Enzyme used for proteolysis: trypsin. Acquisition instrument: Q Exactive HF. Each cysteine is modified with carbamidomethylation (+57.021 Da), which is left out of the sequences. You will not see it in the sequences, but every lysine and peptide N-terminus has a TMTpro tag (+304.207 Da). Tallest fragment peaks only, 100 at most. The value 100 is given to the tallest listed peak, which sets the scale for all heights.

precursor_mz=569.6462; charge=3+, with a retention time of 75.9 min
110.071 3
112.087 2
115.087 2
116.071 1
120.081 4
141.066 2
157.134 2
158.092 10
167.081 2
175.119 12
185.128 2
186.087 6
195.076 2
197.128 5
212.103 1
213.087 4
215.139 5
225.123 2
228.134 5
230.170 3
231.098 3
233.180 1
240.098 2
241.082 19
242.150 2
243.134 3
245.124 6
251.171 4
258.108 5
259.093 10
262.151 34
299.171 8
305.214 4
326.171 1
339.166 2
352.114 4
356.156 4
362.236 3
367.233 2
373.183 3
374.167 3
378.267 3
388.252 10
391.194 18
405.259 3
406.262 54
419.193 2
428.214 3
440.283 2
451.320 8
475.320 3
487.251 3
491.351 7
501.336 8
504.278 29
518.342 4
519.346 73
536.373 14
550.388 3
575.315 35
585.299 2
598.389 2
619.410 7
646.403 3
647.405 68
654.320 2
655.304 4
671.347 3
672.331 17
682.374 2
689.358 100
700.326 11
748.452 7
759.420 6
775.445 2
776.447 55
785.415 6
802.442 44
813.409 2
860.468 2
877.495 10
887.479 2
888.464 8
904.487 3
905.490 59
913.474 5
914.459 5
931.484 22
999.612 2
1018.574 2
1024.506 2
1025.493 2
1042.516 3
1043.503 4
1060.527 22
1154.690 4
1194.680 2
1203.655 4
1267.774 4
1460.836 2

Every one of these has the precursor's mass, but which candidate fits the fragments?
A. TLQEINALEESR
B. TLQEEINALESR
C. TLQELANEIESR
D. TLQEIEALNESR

It's B: TLQEEINALESR.

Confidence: near certain, 99%
Annotated peaks: 175.119 y1, 262.151 y2, 391.194 y3, 504.278 y4, 575.315 y5, 689.358 y6, 802.442 y7, 931.484 y8, 1060.527 y9, 406.262 b1, 519.346 b2, 647.405 b3, 776.447 b4, 905.490 b5, 1018.574 b6, 1203.655 b8, 158.092 y1-NH3, 245.124 y2-NH3, 373.183 y3-H2O, 374.167 y3-NH3, 487.251 y4-NH3, 671.347 y6-H2O, 672.331 y6-NH3, 785.415 y7-NH3, 913.474 y8-H2O, 914.459 y8-NH3, 1042.516 y9-H2O, 1043.503 y9-NH3, 501.336 b2-H2O, 759.420 b4-NH3, 887.479 b5-H2O, 888.464 b5-NH3, 378.267 a1, 491.351 a2, 619.410 a3, 748.452 a4, 877.495 a5, 157.134 int AL-CO, 185.128 int AL, 186.087 int NA, 215.139 int EI-CO, 225.123 int EI-H2O, 228.134 int IN, 231.098 int EE-CO, 240.098 int QE-H2O, 241.082 int EE-H2O, 242.150 int LQ, 243.134 int EI, 258.108 int QE, 259.093 int EE, 299.171 int INA, 428.214 int EINA, 112.087 imm(R-NH3), 305.214 tag ion